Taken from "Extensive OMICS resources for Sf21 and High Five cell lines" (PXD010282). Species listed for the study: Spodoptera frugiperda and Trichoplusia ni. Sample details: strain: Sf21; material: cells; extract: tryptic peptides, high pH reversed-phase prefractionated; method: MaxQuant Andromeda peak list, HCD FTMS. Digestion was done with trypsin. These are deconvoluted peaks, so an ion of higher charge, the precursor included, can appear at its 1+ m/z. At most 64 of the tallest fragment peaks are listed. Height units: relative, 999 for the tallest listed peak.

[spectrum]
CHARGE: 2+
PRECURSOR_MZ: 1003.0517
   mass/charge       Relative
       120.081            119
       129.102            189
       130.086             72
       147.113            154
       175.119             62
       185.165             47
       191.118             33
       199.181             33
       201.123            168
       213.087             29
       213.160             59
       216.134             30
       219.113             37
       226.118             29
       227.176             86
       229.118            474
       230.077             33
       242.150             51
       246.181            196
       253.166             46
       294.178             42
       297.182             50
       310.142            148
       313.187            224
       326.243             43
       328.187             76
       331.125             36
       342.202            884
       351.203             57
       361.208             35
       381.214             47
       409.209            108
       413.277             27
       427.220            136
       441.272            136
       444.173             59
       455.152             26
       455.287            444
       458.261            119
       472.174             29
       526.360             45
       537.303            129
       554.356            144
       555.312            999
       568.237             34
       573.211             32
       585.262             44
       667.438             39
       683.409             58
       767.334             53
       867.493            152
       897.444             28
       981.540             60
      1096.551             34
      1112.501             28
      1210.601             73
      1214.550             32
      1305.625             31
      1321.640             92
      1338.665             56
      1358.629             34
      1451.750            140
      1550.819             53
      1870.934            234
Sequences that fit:
- DLILVLQNDNPSKPPDVK [99%]
PTMs: none
Precursor mass error: -0.2 ppm
Share of listed intensity explained: 78%
Measured neutral mass: 2004.089 Da
Peptide ends: one end was not made by the enzyme
Explained peaks: y1 = 147.113; y2 = 246.181; y3 = 361.208; y4 = 458.261; y5 = 555.312; y6 = 683.409; y8 = 867.493; y9 = 981.540; y11 = 1210.601; y12 = 1338.665; y13 = 1451.750; y14 = 1550.819; b2 = 229.118; b3 = 342.202; b4 = 455.287; b5 = 554.356; b6 = 667.438; y1-H2O = 129.102; y1-NH3 = 130.086; y5-H2O = 537.303; y12-NH3 = 1321.640; a2 = 201.123; a5 = 526.360; int. LV-CO = 185.165; int. LI-CO = 199.181; int. PD = 213.087; int. LV = 213.160; int. SK = 216.134; int. LI = 227.176; int. ND = 230.077; int. LQ = 242.150; int. PPD = 310.142; int. PSK = 313.187; int. ILV = 326.243; int. PPDV = 409.209